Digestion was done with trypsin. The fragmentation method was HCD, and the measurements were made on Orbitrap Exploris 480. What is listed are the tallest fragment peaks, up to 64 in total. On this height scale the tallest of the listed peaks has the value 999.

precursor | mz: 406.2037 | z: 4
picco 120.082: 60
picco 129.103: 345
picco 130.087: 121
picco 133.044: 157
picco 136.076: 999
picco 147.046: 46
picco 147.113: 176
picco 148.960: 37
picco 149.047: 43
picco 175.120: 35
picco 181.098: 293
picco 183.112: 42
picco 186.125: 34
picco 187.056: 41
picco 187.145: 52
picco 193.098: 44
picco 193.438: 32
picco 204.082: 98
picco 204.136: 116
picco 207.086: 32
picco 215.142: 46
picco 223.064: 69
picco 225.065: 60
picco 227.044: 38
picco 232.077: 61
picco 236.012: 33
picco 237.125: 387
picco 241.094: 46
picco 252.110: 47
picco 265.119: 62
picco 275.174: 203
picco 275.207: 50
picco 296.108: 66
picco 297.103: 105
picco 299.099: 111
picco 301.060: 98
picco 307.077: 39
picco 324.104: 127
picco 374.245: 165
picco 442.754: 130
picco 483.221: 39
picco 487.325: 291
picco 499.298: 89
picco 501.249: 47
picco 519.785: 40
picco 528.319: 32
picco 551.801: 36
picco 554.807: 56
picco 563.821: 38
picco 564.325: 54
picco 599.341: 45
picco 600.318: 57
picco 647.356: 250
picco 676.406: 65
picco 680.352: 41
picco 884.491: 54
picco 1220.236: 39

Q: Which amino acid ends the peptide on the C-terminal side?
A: Residue: lysine (K).

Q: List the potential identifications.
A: TYC[Carbamidomethyl]AEIAHNVSTKK
Chance of being right: 99%

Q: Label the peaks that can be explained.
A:
y_1 +K 147.113
y_2 +K 275.207
y_6 676.406
y_8 +AH 884.491
y_8++ 442.754
y_9++ +I 499.298
y_10++ +E 563.821
y_11++ +A 599.341
b_2 +TY 265.119
y_1-H2O 129.103
y_1-NH3 130.087
y_10-H2O++ 554.807
a_2 237.125
immonium C(cam) 133.044
immonium Y 136.076

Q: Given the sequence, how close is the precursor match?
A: From the calculated m/z, 406.2055, an error of -4.5 ppm follows.

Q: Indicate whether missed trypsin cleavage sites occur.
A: Cleavage was missed after K13, for a total of 1.

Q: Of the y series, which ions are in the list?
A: y1, y2, y6, y8, y9, y10 and y11.

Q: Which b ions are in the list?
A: b2.